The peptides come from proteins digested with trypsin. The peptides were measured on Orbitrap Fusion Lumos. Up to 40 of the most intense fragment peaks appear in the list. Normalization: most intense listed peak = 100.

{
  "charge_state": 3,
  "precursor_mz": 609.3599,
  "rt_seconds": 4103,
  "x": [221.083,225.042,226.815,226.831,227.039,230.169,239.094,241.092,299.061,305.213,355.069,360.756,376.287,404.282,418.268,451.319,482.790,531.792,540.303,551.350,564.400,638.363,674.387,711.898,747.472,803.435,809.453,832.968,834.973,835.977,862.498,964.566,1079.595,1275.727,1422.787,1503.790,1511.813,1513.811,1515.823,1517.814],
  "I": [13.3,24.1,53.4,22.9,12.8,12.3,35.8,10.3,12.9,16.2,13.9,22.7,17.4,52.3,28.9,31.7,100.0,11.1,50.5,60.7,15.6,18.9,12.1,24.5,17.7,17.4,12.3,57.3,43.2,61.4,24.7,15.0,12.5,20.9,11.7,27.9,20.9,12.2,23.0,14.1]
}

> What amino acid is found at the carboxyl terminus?
That is lysine (K).

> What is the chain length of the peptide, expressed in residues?
10 residues.

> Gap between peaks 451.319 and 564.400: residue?
Spacing 113.081 -> leucine or isoleucine (L/I), residue mass 113.084.

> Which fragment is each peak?
  451.319 y1 +K[+304.2071]
  564.400 y2 +L
  360.756 y3²⁺ +R
  418.268 y4²⁺ +D
  964.566 y5 +E
  482.790 y5²⁺
  1079.595 y6 +N[+0.9840]
  540.303 y6²⁺
  1275.727 y8 +PV
  638.363 y8²⁺
  1422.787 y9 +F
  711.898 y9²⁺
  404.282 b1 +[+304.2071]-V
  551.350 b2 +F
  747.472 b4 +PV
  862.498 b5 +N[+0.9840]
  531.792 y6-NH3²⁺
  376.287 a1
  305.213 intact tag

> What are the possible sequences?
[+304.2071]-VFPVN[+0.9840]EDRLK[+304.2071]
ID confidence: near certain
Other candidates: none

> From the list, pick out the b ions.
b1, b2, b4 and b5.

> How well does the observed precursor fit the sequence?
The error is -0.9 ppm relative to the theoretical m/z of 609.3604.